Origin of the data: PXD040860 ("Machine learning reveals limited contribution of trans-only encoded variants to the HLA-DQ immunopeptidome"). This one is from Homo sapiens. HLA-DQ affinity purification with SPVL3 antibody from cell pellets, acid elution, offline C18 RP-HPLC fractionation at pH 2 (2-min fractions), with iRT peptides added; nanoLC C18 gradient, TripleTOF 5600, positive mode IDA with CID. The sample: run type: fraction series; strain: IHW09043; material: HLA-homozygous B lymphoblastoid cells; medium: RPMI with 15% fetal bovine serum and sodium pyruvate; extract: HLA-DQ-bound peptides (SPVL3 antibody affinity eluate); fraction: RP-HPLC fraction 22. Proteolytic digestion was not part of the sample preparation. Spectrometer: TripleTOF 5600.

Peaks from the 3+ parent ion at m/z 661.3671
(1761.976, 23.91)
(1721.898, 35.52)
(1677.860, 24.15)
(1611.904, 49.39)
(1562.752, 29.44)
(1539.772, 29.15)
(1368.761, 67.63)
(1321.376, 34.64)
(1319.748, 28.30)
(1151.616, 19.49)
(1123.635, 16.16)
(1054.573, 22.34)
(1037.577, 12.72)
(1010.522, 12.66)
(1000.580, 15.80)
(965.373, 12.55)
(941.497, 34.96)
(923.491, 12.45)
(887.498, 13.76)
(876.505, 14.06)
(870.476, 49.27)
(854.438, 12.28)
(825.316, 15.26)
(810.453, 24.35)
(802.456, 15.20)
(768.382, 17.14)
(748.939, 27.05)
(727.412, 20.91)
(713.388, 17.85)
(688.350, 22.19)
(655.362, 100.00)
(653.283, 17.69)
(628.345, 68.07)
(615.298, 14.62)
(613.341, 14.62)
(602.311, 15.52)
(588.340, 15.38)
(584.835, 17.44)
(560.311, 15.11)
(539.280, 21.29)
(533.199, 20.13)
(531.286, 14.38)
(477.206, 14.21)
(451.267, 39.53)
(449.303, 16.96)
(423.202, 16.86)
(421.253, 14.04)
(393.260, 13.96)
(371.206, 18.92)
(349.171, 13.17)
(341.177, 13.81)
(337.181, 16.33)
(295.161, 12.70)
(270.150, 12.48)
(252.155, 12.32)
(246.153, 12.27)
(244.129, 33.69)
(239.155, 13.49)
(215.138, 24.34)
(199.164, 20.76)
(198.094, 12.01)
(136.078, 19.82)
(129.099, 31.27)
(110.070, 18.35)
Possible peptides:
#1 ELQDKLSPLAQELRDRA	0.90
Modified residues: none | Chemical formula: C84H144N26O29 | Calculated mass: 1981.0593 Da | Error: +10.2 ppm | Explained intensity: 43% | Cleavages seen: 7 of 16 | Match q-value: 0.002 | Species: Bos taurus | Neutral mass: 1981.079 Da
Identified fragments: 215.138 -> a2, 244.129 -> internal DK, 246.153 -> y2, 371.206 -> y6-H2O++, 584.835 -> y10++, 613.341 -> y5-NH3, 628.345 -> y11++, 655.362 -> p-H2O+++, 727.412 -> b6, 748.939 -> y13++, 802.456 -> b14-H2O++, 870.476 -> y15++, 941.497 -> y8-NH3, 1054.573 -> y9-NH3, 1151.616 -> y10-NH3, 1368.761 -> y12, 1611.904 -> y14, 1721.898 -> y15-H2O